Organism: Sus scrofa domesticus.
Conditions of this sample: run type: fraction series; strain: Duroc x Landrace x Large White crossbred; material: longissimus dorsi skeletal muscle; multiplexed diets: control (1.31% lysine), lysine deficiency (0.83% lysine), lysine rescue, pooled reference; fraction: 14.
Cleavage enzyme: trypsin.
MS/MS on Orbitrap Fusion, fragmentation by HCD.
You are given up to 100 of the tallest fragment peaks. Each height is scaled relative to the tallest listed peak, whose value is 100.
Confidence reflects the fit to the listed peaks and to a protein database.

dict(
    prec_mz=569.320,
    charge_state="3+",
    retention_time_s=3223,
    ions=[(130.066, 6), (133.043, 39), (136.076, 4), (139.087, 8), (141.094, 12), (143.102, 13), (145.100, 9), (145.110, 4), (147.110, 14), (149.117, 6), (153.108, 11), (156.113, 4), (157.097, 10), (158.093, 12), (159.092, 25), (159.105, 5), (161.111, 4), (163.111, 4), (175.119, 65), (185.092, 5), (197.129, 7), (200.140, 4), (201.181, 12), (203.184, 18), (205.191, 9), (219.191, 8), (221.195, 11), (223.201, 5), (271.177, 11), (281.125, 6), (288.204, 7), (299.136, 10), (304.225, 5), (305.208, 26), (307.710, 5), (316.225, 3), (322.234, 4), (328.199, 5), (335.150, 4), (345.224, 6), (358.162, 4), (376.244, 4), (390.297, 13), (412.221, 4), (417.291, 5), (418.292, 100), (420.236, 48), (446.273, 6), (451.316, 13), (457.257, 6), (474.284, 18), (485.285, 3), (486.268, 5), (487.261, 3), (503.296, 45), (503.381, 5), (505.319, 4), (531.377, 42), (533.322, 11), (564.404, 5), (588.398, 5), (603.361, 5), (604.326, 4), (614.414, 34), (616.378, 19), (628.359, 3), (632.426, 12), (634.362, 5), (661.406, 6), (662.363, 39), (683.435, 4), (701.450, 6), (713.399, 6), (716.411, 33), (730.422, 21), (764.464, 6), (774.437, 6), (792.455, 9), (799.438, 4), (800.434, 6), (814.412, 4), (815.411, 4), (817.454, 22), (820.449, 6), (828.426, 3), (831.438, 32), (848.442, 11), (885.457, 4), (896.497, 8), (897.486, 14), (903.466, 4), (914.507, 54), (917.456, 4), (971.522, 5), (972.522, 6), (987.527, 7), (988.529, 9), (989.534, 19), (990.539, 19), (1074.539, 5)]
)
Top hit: [+304.2054]-ILTC[+57.0215]PSNLGTGLR, probability 99%
Chemical formula: C66[13C]7H128N21[15N]O22S
Calculated monoisotopic mass: 1704.9499 Da
Cleavages seen: 11 of 12
Observed mass: 1704.938 Da
Cleavage: one end was not made by the enzyme
Matched peaks:
| m/z | ion |
|---|---|
| 175.119 | y(1) |
| 288.204 | y(2) |
| 345.224 | y(3) |
| 446.273 | y(4) |
| 503.296 | y(5) |
| 616.378 | y(6) |
| 730.422 | y(7) |
| 817.454 | y(8) |
| 914.507 | y(9) |
| 1074.539 | y(10) |
| 531.377 | b(2) |
| 632.426 | b(3) |
| 792.455 | b(4) |
| 158.093 | y(1)-17 |
| 271.177 | y(2)-17 |
| 328.199 | y(3)-17 |
| 485.285 | y(5)-18 |
| 486.268 | y(5)-17 |
| 713.399 | y(7)-17 |
| 799.438 | y(8)-18 |
| 800.434 | y(8)-17 |
| 896.497 | y(9)-18 |
| 897.486 | y(9)-17 |
| 614.414 | b(3)-18 |
| 764.464 | a(4) |
| 157.097 | internal PS-28 |
| 185.092 | internal PS |
| 281.125 | internal PSN-18 |
| 299.136 | internal PSN |
| 412.221 | internal PSNL |
| 133.043 | C(cam) immonium |